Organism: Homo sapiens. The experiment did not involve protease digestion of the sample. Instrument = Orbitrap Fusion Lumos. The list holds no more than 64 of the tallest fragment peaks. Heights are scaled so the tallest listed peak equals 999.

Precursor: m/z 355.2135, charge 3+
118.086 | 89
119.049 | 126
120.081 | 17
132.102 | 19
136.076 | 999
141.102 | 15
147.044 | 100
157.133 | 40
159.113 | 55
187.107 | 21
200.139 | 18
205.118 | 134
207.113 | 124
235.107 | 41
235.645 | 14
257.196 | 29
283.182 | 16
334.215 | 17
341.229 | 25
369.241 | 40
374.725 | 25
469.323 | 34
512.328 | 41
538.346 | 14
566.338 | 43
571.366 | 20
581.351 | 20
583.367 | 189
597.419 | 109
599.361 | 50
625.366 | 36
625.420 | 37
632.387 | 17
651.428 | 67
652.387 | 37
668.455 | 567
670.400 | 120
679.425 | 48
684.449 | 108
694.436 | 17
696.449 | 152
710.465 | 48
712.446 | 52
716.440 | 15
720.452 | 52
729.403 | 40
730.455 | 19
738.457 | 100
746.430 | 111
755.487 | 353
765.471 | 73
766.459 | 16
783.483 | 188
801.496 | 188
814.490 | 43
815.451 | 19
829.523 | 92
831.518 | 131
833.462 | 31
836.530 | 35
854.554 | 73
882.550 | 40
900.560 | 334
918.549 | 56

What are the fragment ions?
118.086 (y1 +V) | 205.118 (y2 +S) | 716.440 (y6) | 829.523 (y7 +L) | 900.560 (y8 +A) | 235.107 (b2 +YA) | 632.387 (b5 +LRK) | 746.430 (b6 +N) | 187.107 (y2-H2O) | 882.550 (y8-H2O) | 729.403 (b6-NH3) | 207.113 (a2) | 341.229 (internal-ALR) | 469.323 (internal-ALRK) | 512.328 (internal-LRKN) | 136.076 (Imm-Y)

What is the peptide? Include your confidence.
{"YALRKNISV": 0.99}